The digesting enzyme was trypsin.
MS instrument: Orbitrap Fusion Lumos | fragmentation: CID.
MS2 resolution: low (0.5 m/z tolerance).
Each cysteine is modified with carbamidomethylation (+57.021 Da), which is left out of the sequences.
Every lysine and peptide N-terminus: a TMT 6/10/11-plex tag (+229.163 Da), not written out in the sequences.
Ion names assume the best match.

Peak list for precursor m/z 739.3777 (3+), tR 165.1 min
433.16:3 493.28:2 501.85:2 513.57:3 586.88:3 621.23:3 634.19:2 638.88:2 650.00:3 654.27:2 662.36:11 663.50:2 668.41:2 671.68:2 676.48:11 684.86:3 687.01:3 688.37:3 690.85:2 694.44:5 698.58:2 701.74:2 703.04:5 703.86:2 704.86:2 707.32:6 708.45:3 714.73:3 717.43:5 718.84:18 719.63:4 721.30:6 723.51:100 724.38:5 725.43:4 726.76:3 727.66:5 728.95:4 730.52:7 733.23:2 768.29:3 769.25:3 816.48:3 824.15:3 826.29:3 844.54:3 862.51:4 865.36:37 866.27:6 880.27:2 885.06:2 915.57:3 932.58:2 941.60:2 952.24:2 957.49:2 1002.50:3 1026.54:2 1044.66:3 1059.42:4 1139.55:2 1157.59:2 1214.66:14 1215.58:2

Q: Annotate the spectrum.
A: 493.28 [y4], 586.88 [y11 2+], 621.23 [y6], 676.48 [b11 2+], 687.01 [y13 2+], 730.52 [y14 2+], 768.29 [y7], 844.54 [b6], 865.36 [y8], 866.27 [y8 13C], 957.49 [b7], 1002.50 [y9], 1026.54 [b8-H2O], 1044.66 [b8], 1059.42 [y10], 1157.59 [b9], 1214.66 [b10], 1215.58 [b10 13C]

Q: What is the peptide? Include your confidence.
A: NIWGGSLSLGHPFGATGCR
Estimated probability: 99%

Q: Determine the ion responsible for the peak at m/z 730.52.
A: The ion y14 2+ gives the peak at m/z 730.52; it corresponds to the last 14 residues (SLSLGHPFGATGCR), charge 2+.

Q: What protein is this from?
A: Trifunctional enzyme subunit beta, mitochondrial (Hadhb, Q60587), residues 419 to 437.

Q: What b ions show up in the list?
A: b6, b7, b8, b9, b10 and b11.

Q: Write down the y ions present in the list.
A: y4, y6, y7, y8, y9, y10, y11, y13 and y14.